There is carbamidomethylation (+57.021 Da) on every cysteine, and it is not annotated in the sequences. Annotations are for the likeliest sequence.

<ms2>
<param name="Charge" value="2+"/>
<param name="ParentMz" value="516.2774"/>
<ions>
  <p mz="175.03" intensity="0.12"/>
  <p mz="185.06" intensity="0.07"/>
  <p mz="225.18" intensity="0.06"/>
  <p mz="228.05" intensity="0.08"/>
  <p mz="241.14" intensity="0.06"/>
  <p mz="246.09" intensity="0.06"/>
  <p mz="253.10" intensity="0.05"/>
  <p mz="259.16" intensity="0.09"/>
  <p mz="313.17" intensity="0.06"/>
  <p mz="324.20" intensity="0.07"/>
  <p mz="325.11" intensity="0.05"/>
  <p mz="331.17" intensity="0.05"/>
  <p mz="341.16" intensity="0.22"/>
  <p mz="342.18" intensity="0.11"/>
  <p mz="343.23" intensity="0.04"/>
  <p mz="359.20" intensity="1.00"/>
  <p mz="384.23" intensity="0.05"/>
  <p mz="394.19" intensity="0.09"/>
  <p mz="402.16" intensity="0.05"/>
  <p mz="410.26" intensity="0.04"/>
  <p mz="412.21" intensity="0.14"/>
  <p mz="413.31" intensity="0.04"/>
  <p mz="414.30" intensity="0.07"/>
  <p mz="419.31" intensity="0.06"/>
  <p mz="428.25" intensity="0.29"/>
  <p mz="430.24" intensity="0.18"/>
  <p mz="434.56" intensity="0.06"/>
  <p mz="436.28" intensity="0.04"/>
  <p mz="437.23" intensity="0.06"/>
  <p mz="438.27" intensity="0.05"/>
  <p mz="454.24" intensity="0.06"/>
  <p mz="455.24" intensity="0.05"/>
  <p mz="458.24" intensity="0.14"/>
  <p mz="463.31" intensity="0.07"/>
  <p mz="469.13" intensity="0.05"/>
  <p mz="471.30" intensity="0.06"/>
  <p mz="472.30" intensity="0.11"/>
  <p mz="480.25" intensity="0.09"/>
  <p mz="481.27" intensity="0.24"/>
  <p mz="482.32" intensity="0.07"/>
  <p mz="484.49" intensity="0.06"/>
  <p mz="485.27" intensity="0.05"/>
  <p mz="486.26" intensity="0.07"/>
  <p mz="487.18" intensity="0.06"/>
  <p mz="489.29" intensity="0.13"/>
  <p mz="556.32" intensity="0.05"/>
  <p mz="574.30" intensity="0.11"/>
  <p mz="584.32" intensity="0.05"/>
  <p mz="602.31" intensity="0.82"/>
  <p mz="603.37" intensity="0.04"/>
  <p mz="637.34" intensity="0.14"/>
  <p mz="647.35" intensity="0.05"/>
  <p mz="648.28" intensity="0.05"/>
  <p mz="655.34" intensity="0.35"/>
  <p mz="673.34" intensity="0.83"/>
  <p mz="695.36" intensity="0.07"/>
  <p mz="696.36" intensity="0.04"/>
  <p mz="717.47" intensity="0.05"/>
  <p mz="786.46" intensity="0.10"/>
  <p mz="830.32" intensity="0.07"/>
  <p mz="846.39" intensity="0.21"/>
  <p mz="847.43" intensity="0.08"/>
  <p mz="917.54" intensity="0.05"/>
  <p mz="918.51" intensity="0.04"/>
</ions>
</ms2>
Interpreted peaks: {"y1": 175.03, "a3": 331.17, "b3-H2O or y3-H2O": 341.16, "y3 or b3": 359.20, "y4-H2O": 428.25, "a4": 430.24, "b4": 458.24, "y5-H2O": 556.32, "y5": 574.30, "b6-H2O": 655.34, "y6": 673.34, "y8": 917.54}
Call: NEDVKSALR (60%); or IAENVEEVK at M+1 (20%); or something else (20%)
More than one peptide fits the precursor and some of the fragments.
Neutral mass: 1030.540 Da

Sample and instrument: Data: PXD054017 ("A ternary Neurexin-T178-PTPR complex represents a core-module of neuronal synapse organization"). The study's record names Mus musculus and Rattus norvegicus. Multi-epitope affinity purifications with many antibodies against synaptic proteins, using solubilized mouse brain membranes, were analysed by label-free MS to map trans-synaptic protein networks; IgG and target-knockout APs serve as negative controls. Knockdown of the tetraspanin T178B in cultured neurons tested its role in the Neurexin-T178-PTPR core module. Experimental condition: material: brain membrane fraction; treatment: affinity purification with anti-NRX1A; method: Orbitrap Elite, CID top10. Protein cleavage by trypsin. Fragment tolerance: 0.5 m/z.